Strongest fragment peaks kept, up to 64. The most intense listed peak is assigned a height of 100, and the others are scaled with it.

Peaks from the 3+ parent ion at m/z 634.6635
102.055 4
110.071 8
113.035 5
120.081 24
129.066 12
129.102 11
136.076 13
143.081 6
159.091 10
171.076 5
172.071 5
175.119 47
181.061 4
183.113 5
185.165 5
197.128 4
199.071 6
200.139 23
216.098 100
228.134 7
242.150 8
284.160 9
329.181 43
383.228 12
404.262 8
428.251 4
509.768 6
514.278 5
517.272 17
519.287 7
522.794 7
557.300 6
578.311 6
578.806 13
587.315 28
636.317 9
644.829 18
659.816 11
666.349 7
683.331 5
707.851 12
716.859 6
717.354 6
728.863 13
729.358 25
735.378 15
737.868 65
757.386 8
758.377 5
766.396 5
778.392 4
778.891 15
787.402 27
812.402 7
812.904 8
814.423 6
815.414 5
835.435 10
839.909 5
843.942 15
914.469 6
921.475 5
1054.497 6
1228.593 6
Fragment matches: y1 175.119, y8(2+) 522.794, y9(2+) 587.315, y10(2+) 644.829, y11(2+) 737.868, y12(2+) 787.402, y13(2+) 843.942, b2 216.098, b3 329.181, b4 428.251, b6 729.358, y8-NH3(2+) 514.278, y9-H2O(2+) 578.311, y9-NH3(2+) 578.806, y10-NH3(2+) 636.317, y11-H2O(2+) 728.863, y12-H2O(2+) 778.392, y12-NH3(2+) 778.891, y13-NH3(2+) 835.435, b2-NH3 199.071, internal NL-CO 200.139, internal NL 228.134, imm. E 102.055, imm. W 159.091
Call: TNLVWDEVSGQWRRR [near certain, 99%]
Mass error: +1.6 ppm
Cleavages seen: 7 of 14
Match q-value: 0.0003
Organism: Homo sapiens

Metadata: The material is from Homo sapiens. Digestion was done with trypsin. Fragmentation by HCD; spectra measured on Orbitrap Exploris 240.